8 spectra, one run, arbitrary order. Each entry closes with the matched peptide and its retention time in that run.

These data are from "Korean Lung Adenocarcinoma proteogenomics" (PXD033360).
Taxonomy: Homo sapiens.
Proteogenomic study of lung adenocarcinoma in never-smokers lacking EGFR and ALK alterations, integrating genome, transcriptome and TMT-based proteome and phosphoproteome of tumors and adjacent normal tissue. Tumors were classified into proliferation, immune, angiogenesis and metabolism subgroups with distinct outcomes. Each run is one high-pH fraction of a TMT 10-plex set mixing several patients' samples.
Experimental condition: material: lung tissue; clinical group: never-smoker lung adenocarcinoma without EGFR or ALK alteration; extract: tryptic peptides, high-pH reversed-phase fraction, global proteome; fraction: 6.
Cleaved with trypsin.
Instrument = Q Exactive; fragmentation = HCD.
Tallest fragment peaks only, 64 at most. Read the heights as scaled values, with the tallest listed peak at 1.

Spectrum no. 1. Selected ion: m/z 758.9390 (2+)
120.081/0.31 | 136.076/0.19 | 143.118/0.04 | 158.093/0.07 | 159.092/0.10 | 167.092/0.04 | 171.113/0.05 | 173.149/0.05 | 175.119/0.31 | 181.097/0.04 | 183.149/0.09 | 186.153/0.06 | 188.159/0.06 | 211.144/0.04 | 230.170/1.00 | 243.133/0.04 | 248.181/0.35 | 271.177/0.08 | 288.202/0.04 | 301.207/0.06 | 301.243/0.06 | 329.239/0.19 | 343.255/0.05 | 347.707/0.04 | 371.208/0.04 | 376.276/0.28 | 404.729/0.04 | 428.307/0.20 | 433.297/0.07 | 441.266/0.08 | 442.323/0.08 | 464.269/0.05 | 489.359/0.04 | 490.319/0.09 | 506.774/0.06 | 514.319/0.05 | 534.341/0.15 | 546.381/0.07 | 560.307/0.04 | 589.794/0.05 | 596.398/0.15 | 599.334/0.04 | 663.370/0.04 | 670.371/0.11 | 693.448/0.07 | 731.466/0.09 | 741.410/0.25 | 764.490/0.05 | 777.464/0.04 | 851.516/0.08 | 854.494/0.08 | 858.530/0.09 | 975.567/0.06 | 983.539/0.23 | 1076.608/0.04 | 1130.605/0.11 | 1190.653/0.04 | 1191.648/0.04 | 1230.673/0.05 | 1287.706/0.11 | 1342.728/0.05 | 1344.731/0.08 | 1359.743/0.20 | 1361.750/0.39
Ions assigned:
175.119 y(1) +R
288.202 y(2) +L
534.341 y(4) +FV
975.567 y(9)
1076.608 y(10) +T
1190.653 y(11) +N
441.266 b(2) +(+229.16)-PN
599.334 b(4) +TG
670.371 b(5) +A
741.410 b(6) +A
854.494 b(7) +L
983.539 b(8) +E
1130.605 b(9) +F
158.093 y(1)-17
271.177 y(2)-17
514.319 a(3)
120.081 imm. F
230.170 whole tag
1191.648 y(11) M+1
Proposed sequence: (+229.16)-PNTGAALEFVLR, probability 0.99
tR = 156.6 min

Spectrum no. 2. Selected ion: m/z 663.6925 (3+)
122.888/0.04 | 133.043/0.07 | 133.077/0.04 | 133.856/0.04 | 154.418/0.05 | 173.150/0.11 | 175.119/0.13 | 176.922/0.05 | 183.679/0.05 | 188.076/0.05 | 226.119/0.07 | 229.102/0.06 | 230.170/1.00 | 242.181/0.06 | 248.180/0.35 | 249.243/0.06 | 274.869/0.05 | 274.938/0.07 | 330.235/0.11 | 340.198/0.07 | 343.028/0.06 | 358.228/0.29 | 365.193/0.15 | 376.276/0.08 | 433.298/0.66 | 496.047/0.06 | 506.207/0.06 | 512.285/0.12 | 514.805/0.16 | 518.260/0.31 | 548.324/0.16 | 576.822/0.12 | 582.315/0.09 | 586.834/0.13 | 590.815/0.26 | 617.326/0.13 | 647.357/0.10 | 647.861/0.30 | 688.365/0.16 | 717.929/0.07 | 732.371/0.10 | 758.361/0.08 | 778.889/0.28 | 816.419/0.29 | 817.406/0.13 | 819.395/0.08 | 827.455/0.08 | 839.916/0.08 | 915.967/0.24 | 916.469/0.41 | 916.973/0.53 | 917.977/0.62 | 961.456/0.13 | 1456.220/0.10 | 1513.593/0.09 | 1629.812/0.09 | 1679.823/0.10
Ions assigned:
376.276 y(1) +K(+229.16)
433.298 y(2) +G
548.324 y(3) +N(+0.98)
514.805 y(7)^2
586.834 y(9)^2 +GS
816.419 y(13)^2
358.228 b(1) +(+229.16)-Q
518.260 b(2) +C(+57.02)
617.326 b(3) +V
688.365 b(4) +A
817.406 b(5) +E
961.456 b(7) +GS
778.889 b(12)^2
330.235 a(1)
133.043 imm. C(cam)
230.170 whole tag
Proposed sequence: (+229.16)-QC(+57.02)VAEGSPQRVN(+0.98)GK(+229.16), probability 0.99
tR = 81.0 min

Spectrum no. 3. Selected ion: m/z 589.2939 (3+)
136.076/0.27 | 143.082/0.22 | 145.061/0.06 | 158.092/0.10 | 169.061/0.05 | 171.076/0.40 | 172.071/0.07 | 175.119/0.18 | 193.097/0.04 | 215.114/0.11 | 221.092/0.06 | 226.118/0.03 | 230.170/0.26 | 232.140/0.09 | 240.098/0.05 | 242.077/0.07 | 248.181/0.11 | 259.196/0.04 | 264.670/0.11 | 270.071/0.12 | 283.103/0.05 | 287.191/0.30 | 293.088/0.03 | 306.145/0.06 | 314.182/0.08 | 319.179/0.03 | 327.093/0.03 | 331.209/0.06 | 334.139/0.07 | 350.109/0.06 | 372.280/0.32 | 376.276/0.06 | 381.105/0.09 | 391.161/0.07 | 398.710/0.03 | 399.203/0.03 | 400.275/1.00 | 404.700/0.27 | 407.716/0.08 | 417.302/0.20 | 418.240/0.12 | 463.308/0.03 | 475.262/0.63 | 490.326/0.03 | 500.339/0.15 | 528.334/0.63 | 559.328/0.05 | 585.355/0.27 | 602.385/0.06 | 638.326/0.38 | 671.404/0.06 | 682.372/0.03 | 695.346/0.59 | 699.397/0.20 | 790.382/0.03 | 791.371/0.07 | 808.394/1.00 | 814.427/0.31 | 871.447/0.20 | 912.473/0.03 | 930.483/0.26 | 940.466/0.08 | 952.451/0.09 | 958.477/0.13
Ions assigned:
175.119 y(1) +R
232.140 y(2) +G
331.209 y(3) +V
418.240 y(4) +S
475.262 y(5) +G
638.326 y(6) +Y
695.346 y(7) +G
808.394 y(8) +P(+15.99)
404.700 y(8)^2
952.451 y(10) +GS
287.191 b(1) +(+229.16)-G
400.275 b(2) +L
528.334 b(3) +Q
585.355 b(4) +G
699.397 b(5) +N
814.427 b(6) +D
871.447 b(7) +G
958.477 b(8) +S
158.092 y(1)-17
215.114 y(2)-17
314.182 y(3)-17
790.382 y(8)-18
791.371 y(8)-17
682.372 b(5)-17
940.466 b(8)-18
259.196 a(1)
372.280 a(2)
500.339 a(3)
671.404 a(5)
930.483 a(8)
143.082 internal-P(+15.99)G-28
145.061 internal-GS
171.076 internal-P(+15.99)G
172.071 internal-GN
193.097 internal-GY-28
221.092 internal-GY
334.139 internal-P(+15.99)GY
391.161 internal-P(+15.99)GYG
136.076 imm. Y
230.170 whole tag
Proposed sequence: (+229.16)-GLQGNDGSP(+15.99)GYGSVGR, probability 0.90
tR = 92.1 min

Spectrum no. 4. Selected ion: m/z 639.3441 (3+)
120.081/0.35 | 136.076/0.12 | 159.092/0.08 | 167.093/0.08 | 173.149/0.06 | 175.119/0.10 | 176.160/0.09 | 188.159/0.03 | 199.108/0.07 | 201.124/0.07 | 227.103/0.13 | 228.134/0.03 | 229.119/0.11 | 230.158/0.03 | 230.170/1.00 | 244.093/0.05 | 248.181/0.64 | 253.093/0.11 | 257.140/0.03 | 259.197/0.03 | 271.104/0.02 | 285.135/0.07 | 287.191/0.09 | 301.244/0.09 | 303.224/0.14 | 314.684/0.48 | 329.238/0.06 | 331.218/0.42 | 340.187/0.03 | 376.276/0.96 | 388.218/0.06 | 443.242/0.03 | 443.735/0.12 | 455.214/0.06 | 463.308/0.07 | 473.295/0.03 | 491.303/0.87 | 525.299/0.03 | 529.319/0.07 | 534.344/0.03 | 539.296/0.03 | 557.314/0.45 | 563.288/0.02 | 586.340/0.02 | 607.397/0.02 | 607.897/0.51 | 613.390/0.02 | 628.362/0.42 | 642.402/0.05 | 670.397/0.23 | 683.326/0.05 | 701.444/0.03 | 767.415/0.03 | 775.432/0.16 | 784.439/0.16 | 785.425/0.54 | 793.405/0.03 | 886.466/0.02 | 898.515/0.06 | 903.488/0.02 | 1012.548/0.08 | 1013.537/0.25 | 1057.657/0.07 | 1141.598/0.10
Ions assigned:
376.276 y(1) +K(+229.16)
491.303 y(2) +D
628.362 y(3) +H
314.684 y(3)^2
775.432 y(4) +F
388.218 y(4)^2
903.488 y(5) +Q
793.405 y(11)^2
331.218 b(1) +(+229.16)-T
557.314 b(3) +PE
670.397 b(4) +L
785.425 b(5) +N(+0.98)
898.515 b(6) +L
1013.537 b(7) +D
1141.598 b(8) +Q
473.295 y(2)-18
886.466 y(5)-17
443.242 y(5)-18^2
443.735 y(5)-17^2
767.415 b(5)-18
303.224 a(1)
529.319 a(3)
642.402 a(4)
199.108 internal-PE-28
201.124 internal-LN(+0.98)-28
227.103 internal-PE
229.119 internal-LN(+0.98)
244.093 internal-DQ
253.093 internal-HD
257.140 internal-FH-28
285.135 internal-FH
340.187 internal-PEL
455.214 internal-PELN(+0.98)
683.326 internal-PELN(+0.98)LD
120.081 imm. F
230.170 whole tag
Proposed sequence: (+229.16)-TPELN(+0.98)LDQFHDK(+229.16), probability 0.98
tR = 134.9 min

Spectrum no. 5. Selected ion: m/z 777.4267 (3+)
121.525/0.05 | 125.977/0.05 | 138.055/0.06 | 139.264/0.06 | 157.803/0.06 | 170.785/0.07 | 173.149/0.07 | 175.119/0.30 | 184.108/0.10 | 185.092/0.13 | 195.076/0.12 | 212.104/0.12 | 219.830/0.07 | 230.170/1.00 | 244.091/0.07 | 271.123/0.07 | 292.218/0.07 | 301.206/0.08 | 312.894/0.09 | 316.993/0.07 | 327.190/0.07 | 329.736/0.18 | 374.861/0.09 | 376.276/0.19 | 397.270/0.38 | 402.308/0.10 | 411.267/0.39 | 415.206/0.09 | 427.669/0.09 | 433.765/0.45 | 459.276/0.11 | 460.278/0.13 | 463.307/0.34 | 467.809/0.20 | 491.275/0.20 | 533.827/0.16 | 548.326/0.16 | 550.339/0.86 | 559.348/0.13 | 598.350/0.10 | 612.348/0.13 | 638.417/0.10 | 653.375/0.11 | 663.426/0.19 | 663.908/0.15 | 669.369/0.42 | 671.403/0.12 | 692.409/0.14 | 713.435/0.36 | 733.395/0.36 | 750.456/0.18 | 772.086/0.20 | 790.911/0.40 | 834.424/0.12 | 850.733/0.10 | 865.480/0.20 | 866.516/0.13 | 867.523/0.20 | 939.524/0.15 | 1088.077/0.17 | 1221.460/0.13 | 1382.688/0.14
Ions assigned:
376.276 y(1) +K(+229.16)
463.307 y(2) +S
550.339 y(3) +S
663.426 y(4) +I
750.456 y(5) +S
865.480 y(6) +D
301.206 b(1) +(+229.16)-A
329.736 b(2)^2 +K(+229.16)
411.267 b(3)^2 +Y
467.809 b(4)^2 +I
612.348 b(6)^2 +C(+57.02)E
669.369 b(7)^2 +N
733.395 b(8)^2 +Q
790.911 b(9)^2 +D
834.424 b(10)^2 +S
230.170 whole tag
Proposed sequence: (+229.16)-AK(+229.16)YIC(+57.02)ENQDSISSK(+229.16), probability 0.99
tR = 104.5 min

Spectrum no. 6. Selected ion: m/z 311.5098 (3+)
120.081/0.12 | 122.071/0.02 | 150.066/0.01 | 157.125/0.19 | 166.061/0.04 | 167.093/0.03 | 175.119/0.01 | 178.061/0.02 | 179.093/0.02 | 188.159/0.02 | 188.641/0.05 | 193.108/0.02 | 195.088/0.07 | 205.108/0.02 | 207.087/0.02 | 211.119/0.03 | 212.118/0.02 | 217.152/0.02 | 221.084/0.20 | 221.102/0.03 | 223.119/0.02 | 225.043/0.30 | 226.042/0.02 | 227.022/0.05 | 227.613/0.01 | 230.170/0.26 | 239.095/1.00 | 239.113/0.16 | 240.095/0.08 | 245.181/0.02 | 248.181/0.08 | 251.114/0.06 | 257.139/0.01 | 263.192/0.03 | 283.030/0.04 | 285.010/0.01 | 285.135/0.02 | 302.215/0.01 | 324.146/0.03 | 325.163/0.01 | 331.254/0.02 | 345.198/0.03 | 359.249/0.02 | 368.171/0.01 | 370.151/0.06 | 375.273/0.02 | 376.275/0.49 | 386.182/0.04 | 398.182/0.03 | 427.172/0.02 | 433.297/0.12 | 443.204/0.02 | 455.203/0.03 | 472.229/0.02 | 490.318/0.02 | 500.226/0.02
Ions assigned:
376.275 y(1) +K(+229.16)
188.641 y(1)^2
433.297 y(2) +G
217.152 y(2)^2
490.318 y(3) +G
239.113 b(2) +TH
386.182 b(3) +F
443.204 b(4) +G
500.226 b(5) +G
359.249 y(1)-17
221.102 b(2)-18
368.171 b(3)-18
211.119 a(2)
472.229 a(5)
120.081 imm. F
230.170 whole tag
Proposed sequence: THFGGGK(+229.16), probability 0.90
tR = 53.5 min

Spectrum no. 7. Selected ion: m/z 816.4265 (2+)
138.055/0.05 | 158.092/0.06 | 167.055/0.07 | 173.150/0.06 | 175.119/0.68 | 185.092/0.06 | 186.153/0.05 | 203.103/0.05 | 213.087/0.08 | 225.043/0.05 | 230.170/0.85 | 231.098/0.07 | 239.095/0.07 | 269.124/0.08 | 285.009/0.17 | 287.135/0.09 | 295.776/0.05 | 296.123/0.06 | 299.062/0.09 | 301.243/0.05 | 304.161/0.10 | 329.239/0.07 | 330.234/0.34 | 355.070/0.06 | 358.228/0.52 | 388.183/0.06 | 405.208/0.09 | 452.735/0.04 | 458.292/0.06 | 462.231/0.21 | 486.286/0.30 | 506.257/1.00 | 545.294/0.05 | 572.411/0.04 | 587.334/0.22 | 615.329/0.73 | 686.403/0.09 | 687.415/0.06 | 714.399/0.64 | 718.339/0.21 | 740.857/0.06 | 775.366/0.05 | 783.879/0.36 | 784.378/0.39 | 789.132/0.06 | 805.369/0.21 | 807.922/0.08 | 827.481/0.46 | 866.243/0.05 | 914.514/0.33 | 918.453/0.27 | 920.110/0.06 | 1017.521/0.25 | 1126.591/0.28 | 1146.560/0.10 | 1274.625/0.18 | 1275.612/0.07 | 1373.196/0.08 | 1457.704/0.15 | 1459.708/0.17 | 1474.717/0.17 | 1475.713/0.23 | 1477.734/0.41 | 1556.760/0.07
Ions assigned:
175.119 y(1) +R
304.161 y(2) +E
405.208 y(3) +T
506.257 y(4) +T
718.339 y(6) +PD
805.369 y(7) +S
918.453 y(8) +I
1017.521 y(9) +V
1146.560 y(10) +E
1274.625 y(11) +Q
358.228 b(1) +(+229.16)-Q
486.286 b(2) +Q
615.329 b(3) +E
714.399 b(4) +V
827.481 b(5) +I
914.514 b(6) +S
1126.591 b(8) +PD
158.092 y(1)-17
287.135 y(2)-17
388.183 y(3)-17
330.234 a(1)
458.292 a(2)
587.334 a(3)
686.403 a(4)
185.092 internal-SP
203.103 internal-TT
213.087 internal-PD
231.098 internal-TE
230.170 whole tag
Proposed sequence: (+229.16)-QQEVISPDTTER, probability 0.99
tR = 90.8 min

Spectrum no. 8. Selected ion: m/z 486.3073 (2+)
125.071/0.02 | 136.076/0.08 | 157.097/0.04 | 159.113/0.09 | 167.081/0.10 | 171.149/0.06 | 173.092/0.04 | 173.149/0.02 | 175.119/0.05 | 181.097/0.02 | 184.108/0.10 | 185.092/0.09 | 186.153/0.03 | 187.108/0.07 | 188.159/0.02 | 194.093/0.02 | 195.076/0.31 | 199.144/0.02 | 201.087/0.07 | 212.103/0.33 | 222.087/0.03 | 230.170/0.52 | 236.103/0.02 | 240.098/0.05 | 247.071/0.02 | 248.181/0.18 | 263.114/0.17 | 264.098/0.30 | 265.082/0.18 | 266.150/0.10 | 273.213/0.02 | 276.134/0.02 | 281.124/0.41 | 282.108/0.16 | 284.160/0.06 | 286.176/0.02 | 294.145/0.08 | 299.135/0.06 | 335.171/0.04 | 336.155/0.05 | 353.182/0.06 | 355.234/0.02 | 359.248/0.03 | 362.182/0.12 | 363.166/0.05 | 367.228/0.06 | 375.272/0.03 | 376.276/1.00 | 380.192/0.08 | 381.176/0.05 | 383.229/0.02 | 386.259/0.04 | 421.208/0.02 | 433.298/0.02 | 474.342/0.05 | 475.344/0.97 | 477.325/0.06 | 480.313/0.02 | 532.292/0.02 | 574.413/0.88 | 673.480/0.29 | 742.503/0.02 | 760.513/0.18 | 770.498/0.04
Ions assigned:
376.276 y(1) +K(+229.16)
475.344 y(2) +V
574.413 y(3) +V
673.480 y(4) +V
760.513 y(5) +S
212.103 b(2) +NP
299.135 b(3) +S
359.248 y(1)-17
742.503 y(5)-18
194.093 b(2)-18
195.076 b(2)-17
281.124 b(3)-18
282.108 b(3)-17
380.192 b(4)-18
381.176 b(4)-17
184.108 a(2)
157.097 internal-PS-28
159.113 internal-SV-28
167.081 internal-PS-18
171.149 internal-VV-28
185.092 internal-PS
187.108 internal-SV
199.144 internal-VV
266.150 internal-PSV-18
284.160 internal-PSV
286.176 internal-SVV
383.229 internal-PSVV
230.170 whole tag
Proposed sequence: NPSVVVK(+229.16), probability 0.99
tR = 83.5 min